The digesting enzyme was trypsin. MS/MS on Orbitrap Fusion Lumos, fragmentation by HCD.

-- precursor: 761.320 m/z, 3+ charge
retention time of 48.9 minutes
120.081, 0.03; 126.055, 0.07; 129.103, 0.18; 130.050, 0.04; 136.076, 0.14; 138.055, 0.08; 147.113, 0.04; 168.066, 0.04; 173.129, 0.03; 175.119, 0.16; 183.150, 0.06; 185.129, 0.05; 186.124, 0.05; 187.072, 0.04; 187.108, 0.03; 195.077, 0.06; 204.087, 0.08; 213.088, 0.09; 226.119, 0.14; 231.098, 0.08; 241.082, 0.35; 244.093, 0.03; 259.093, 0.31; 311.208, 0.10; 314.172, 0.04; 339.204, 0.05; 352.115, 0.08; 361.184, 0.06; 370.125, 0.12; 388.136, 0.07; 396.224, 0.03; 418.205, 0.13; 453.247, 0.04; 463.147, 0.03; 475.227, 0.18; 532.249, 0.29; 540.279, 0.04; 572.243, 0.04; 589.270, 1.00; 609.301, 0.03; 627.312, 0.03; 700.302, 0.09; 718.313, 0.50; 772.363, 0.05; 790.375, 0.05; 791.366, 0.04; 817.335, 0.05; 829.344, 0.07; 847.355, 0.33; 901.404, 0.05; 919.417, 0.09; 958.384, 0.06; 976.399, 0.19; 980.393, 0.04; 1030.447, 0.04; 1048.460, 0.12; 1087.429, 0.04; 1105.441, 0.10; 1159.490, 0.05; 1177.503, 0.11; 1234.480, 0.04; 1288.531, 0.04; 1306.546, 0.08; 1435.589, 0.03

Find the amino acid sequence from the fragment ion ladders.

At charge 3+, a precursor m/z of 761.320 gives a neutral mass of 2280.938 Da.

y series, reading in from the C-terminus, initial value water plus a proton (19.018):
y1 175.119: +156.101 = R
y 361.184: +186.065 = a gap that fits W, or A + D, or E + G (order open)
y 418.205: +57.021 = G
y 475.227: +57.022 = G
y 532.249: +57.022 = G
y 589.270: +57.021 = G
y 718.313: +129.043 = E
y 847.355: +129.042 = E
y 976.399: +129.044 = E
y 1105.441: +129.042 = E
y 1234.480: +129.039 = E
Step from the last y ion to MH+: 1047.47 = an unread stretch

b ladder from the N-terminus, baseline proton = 1.007:
b 226.119: +225.112 = a gap that fits P + Q (order open)
b 339.204: +113.085 = L/I
b 396.224: +57.020 = G
b 453.247: +57.023 = G
b 540.279: +87.032 = S
b 627.312: +87.033 = S
b 790.375: +163.063 = Y
b 919.417: +129.042 = E
b 1048.460: +129.043 = E
b 1177.503: +129.043 = E
b 1306.546: +129.043 = E
b 1435.589: +129.043 = E

Reading, N- to C-terminus: [225.112 Da]LGGSSYEEEEEEEGGGG[186.065 Da]R (unresolved stretches are given as masses). Leu and Ile weigh the same, so both are written L.

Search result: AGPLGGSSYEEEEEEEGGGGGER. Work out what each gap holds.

- AGP: calculated 225.111, observed 225.112
- GE: calculated 186.064, observed 186.065
Total: 2280.925 Da calculated, 2280.938 Da from the precursor.

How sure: firm
Fragment annotation:
589.270  y7
718.313  y8
241.082  internal-EE-H2O
847.355  y9
259.093  internal-EE
532.249  y6
976.399  y10
475.227  y5
175.119  y1
226.119  b3
136.076  imm. Y
418.205  y4
370.125  internal-EEE-H2O
1048.460  b11
1177.503  b12
311.208  a4
1105.441  y11
919.417  b10
700.302  y8-H2O
231.098  internal-EE-CO
1306.546  b13
829.344  y9-H2O
388.136  internal-EEE
958.384  y10-H2O
361.184  y3
790.375  b9
772.363  b9-H2O
339.204  b4
1159.490  b12-H2O
901.404  b10-H2O
1030.447  b11-H2O
1087.429  y11-H2O
453.247  b6
187.072  internal-EG
572.243  y7-NH3
1234.480  y12
540.279  b7
1288.531  b13-H2O
244.093  internal-EGG
1435.589  b14
396.224  b5
627.312  b8
609.301  b8-H2O